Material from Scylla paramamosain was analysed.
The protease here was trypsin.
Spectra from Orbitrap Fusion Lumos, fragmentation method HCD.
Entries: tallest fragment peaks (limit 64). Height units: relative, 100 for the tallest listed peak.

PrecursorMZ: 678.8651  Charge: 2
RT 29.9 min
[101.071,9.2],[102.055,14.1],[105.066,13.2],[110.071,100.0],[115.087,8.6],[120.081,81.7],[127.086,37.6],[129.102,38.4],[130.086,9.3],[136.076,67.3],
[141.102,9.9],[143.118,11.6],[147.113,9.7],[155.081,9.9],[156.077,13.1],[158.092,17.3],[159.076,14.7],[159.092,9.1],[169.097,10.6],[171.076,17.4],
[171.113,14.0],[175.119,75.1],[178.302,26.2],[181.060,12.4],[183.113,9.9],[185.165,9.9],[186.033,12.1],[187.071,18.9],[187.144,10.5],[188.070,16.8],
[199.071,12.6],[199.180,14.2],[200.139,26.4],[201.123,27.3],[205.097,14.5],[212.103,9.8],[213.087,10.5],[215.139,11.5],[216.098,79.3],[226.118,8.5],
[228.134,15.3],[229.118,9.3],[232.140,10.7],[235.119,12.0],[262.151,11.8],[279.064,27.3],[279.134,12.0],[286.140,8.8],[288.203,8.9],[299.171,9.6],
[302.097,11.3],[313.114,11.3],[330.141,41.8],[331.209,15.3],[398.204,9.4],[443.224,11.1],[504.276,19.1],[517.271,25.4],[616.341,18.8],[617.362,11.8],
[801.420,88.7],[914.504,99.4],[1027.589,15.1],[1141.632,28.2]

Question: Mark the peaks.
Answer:
ion	m/z
y1	175.119
y2	232.140
y3	331.209
y5	517.271
y6	616.341
y8	801.420
y9	914.504
y10	1027.589
y11	1141.632
b2	216.098
b3	330.141
b4	443.224
y1-NH3	158.092
b2-NH3	199.071
b3-NH3	313.114
int(VGE)	286.140
int(IGQ)	299.171
Q immonium	101.071
E immonium	102.055

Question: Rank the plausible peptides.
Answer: SQNIIGQVGEVGR (confidence 99%)

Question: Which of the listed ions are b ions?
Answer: b2, b3 and b4.